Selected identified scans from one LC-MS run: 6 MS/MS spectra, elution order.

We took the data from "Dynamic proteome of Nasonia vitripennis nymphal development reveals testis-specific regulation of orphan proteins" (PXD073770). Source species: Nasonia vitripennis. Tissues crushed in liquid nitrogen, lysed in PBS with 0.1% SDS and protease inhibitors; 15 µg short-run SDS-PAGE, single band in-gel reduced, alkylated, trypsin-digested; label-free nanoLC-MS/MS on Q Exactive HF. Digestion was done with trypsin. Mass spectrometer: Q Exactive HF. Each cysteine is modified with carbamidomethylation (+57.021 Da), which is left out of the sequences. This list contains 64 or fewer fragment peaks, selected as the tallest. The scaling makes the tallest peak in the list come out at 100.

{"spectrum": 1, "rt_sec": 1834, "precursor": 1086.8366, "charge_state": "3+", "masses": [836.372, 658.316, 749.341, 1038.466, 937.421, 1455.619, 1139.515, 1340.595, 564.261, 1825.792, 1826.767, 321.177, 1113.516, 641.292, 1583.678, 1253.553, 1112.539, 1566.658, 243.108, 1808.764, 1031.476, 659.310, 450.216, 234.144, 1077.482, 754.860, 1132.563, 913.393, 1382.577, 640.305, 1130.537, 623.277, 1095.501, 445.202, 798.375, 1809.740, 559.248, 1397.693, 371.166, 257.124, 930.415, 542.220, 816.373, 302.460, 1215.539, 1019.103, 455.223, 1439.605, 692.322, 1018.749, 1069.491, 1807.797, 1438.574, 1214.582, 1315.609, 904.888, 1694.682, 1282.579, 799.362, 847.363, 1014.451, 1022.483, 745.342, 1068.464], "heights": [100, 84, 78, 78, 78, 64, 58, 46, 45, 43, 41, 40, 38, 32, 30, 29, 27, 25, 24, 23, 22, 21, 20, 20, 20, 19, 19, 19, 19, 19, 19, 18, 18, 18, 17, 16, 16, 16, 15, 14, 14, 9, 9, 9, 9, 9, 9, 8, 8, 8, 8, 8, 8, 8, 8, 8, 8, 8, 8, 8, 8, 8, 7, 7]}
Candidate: TSQQNVSANTVTTVNQQDSNTTTSGQNESSK picked at isotope +2 - 0.95
Chemical formula: C126H210N42O59
Fragment assignments:
234.14,y2
321.18,y3
450.22,y4
564.26,y5
692.32,y6
749.34,y7
836.37,y8
937.42,y9
1038.47,y10
1139.52,y11
1253.55,y12
1340.60,y13
1455.62,y14
1583.68,y15
1825.79,y17
913.39,y17 2+
1113.52,y21 2+
445.20,b4
559.25,b5
658.32,b6
745.34,b7
816.37,b8
930.42,b9
1031.48,b10
1130.54,b11
1438.57,y14-NH3
1566.66,y15-NH3
1694.68,y16-NH3
847.36,y16-H2O 2+
1808.76,y17-NH3
904.89,y17-NH3 2+
542.22,b5-NH3
640.31,b6-H2O
641.29,b6-NH3
798.38,b8-H2O
799.36,b8-NH3
1014.45,b10-NH3
1112.54,b11-H2O
1214.58,b12-NH3
1315.61,b13-NH3
243.11,QN internal
257.12,QQ internal
371.17,QQN internal

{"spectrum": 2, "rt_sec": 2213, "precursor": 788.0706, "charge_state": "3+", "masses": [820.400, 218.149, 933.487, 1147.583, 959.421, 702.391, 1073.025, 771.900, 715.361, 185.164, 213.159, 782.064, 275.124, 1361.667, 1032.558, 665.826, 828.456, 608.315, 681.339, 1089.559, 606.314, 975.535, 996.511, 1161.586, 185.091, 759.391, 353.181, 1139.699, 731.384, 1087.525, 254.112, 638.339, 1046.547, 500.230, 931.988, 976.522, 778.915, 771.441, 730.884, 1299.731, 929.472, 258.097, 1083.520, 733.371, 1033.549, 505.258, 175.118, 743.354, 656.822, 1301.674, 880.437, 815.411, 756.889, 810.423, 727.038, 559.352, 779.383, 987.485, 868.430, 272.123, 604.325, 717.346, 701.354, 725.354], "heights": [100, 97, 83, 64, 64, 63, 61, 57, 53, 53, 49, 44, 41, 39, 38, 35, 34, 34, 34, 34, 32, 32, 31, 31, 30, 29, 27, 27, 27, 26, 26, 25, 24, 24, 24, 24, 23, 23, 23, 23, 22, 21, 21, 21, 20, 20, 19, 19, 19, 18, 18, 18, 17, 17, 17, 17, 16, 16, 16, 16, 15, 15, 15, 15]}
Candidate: SPSVEKDADKQEILSEVTADAK picked at isotope +2 - 0.90
Chemical formula: C99H166N26O40
Fragment assignments:
218.15,y2
505.26,y5
604.33,y6
733.37,y7
820.40,y8
933.49,y9
185.09,b2
272.12,b3
500.23,b5
743.35,b7
715.36,y7-H2O
254.11,b3-H2O
353.18,b4-H2O
725.35,b7-H2O

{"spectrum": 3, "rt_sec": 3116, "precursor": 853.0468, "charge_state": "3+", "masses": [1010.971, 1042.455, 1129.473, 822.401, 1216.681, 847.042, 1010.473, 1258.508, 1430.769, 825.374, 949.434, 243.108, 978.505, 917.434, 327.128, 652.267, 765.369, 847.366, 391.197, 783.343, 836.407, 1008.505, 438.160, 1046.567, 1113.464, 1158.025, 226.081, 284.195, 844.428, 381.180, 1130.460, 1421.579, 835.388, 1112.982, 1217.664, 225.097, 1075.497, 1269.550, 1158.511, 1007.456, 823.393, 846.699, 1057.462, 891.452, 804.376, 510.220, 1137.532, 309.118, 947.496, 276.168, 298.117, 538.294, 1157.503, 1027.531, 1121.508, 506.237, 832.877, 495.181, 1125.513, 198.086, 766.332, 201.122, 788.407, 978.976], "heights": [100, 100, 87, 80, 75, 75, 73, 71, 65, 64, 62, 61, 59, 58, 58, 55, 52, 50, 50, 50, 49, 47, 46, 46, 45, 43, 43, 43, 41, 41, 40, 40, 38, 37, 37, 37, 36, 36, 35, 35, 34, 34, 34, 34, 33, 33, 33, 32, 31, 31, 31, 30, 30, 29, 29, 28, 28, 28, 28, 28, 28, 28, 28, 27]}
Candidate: WQQYVTSHQEFDNQLSECTR picked at isotope +1 - 0.90
Chemical formula: C109H158N32O38S
Fragment assignments:
276.17,y2
652.27,y5
765.37,y6
1007.46,y8
1269.55,y10
1057.46,y17 2+
1121.51,y18 2+
1158.51,b9
1112.98,y18-NH3 2+
298.12,b2-NH3
766.33,b12-H2O 2+
846.70,precursor-H2O 3+
847.04,precursor-NH3 3+

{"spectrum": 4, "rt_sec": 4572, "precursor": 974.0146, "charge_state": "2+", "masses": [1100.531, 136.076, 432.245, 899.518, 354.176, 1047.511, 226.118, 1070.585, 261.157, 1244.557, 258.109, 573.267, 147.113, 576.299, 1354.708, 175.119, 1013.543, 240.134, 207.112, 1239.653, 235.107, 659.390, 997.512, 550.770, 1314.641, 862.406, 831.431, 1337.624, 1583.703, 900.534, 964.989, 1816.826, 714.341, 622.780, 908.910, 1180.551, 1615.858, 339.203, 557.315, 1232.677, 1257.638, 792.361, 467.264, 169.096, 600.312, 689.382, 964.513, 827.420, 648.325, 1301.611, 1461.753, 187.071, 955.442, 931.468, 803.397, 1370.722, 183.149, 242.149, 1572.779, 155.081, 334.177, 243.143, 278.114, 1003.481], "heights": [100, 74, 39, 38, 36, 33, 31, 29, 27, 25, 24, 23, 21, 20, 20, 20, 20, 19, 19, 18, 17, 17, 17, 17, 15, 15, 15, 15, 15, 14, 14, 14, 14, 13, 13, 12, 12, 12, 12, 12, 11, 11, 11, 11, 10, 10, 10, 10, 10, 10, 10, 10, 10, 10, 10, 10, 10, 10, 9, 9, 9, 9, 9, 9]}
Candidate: KEGGLGGDLGYPLLSDLNK picked at isotope +1 - 0.99
Chemical formula: C86H140N22O29
Fragment assignments:
147.11,y1
261.16,y2
576.30,y5
689.38,y6
899.52,y8
1232.68,y11
1461.75,y14
714.34,b8
827.42,b9
1047.51,b11
1257.64,b13
1370.72,b14
1572.78,b16
243.14,y2-H2O
240.13,b2-H2O
354.18,b4-H2O
467.26,b5-H2O
1239.65,b13-H2O
964.51,precursor-H2O 2+
964.99,precursor-NH3 2+
334.18,LGY internal
136.08,Imm-Y

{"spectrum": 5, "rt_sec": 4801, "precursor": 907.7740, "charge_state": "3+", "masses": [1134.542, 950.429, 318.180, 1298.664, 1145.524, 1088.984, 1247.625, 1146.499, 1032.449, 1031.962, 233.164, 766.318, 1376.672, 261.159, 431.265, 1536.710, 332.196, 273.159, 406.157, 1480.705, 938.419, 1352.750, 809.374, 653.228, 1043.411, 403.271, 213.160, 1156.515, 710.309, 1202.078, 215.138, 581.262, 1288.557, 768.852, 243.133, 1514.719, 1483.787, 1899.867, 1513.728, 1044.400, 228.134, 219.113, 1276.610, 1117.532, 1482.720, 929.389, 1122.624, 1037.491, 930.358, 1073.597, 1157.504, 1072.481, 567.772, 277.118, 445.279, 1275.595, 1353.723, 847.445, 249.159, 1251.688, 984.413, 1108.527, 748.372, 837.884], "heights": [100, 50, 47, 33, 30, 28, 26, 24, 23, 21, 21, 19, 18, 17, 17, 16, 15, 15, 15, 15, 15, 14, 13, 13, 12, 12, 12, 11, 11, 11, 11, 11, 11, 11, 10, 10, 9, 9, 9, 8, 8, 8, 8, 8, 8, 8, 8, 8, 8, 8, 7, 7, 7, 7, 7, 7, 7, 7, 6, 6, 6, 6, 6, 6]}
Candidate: VAFLLNYPECHELPVEVENYER picked at isotope +1 - 0.99
Chemical formula: C123H182N30O38S
Fragment assignments:
581.26,y4
710.31,y5
809.37,y6
938.42,y7
1037.49,y8
1134.54,y9
567.77,y9 2+
1247.63,y10
1376.67,y11
1513.73,y12
1899.87,y15
950.43,y15 2+
1031.96,y16 2+
1088.98,y17 2+
1145.52,y18 2+
1202.08,y19 2+
1275.60,y20 2+
318.18,b3
431.27,b4
403.27,a4
215.14,EL-CO internal
219.11,AF internal
228.13,LN internal
233.16,FL-CO internal
243.13,EL internal
261.16,FL internal
332.20,AFL internal
445.28,AFLL internal
766.32,PECHEL internal
1514.72,y12 iso1

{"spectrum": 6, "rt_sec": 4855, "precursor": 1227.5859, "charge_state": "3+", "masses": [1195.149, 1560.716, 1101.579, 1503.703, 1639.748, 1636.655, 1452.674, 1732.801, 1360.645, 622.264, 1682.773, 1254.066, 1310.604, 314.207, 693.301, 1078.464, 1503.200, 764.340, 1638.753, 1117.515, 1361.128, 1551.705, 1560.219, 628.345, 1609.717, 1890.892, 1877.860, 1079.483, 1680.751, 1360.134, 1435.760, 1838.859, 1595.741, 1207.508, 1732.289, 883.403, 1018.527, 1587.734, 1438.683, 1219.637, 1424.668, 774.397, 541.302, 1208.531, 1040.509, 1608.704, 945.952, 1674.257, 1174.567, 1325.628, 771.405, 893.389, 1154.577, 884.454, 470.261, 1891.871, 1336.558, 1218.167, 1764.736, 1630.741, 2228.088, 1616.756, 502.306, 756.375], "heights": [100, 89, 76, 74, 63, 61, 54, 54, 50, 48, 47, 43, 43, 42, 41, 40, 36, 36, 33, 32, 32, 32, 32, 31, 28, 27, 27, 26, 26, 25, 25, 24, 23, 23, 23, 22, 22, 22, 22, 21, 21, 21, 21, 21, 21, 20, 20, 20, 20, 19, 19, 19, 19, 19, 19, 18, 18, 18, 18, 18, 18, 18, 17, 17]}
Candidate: TIVSSANTGQVICILQDLKGNEEEGQEAAGSDESK picked at isotope +3 - 0.98
Chemical formula: C150H249N43O62S
Fragment assignments:
622.26,y6
693.30,y7
764.34,y8
893.39,y9
1078.46,y11
1207.51,y12
1336.56,y13
1636.66,y16
1764.74,y17
1117.52,y21 2+
1254.07,y23 2+
1310.60,y24 2+
1360.13,y25 2+
1452.67,y27 2+
1503.20,y28 2+
1560.22,y29 2+
1595.74,y30 2+
1682.77,y32 2+
1732.29,y33 2+
314.21,b3
774.40,b8
1551.71,y29-NH3 2+
1630.74,y31-NH3 2+
1674.26,y32-NH3 2+
470.26,b5-H2O
541.30,b6-H2O
1360.65,y25 2+ iso1
1503.70,y28 2+ iso1
1560.72,y29 2+ iso1
1732.80,y33 2+ iso1